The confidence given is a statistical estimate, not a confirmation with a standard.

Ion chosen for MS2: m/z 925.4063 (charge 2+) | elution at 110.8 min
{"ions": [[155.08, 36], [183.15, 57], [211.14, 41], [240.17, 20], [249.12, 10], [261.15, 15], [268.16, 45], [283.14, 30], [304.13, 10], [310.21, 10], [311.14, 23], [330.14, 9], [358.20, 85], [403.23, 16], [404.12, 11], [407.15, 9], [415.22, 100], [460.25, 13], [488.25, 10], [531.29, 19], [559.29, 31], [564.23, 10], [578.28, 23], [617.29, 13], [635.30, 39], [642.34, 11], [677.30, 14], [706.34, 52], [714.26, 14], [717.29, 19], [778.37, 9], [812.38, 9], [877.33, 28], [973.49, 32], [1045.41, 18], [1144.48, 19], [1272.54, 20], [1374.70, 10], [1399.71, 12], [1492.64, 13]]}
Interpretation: YFYDQC(cam)PAVAGYGPIE
Probability: 99%
Also possible: nothing close
Mods: carbamidomethylation on C6 | Cleavages seen: 10 of 15 | Measured neutral mass: 1848.798 Da
Annotated peaks:
| m/z | ion |
|---|---|
| 155.08 | int GP |
| 183.15 | int PI-CO |
| 211.14 | int PI |
| 261.15 | y2 |
| 268.16 | int PAV |
| 283.14 | a2 |
| 311.14 | b2 |
| 358.20 | y3 |
| 404.12 | int DQC(cam) |
| 415.22 | y4 |
| 559.29 | int PAVAGY |
| 578.28 | y5 |
| 617.29 | y6-H2O |
| 635.30 | y6 |
| 706.34 | y7 |
| 717.29 | b5 |
| 877.33 | b6 |
| 973.49 | y10 |
| 1045.41 | b8 |
| 1144.48 | b9 |
| 1272.54 | b11 |
| 1492.64 | b13 |

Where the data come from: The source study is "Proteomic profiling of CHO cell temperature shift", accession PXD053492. The origin of the sample is Cricetulus griseus. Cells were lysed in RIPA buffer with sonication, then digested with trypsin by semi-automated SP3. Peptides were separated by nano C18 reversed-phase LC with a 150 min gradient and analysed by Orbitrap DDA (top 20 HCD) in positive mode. Experimental condition: strain: CHO-K1 (monoclonal antibody producing); material: cells; medium: SFM-II; treatment: temperature shift to 31 °C. Enzyme used for proteolysis: trypsin. Measured on Orbitrap Eclipse (HCD).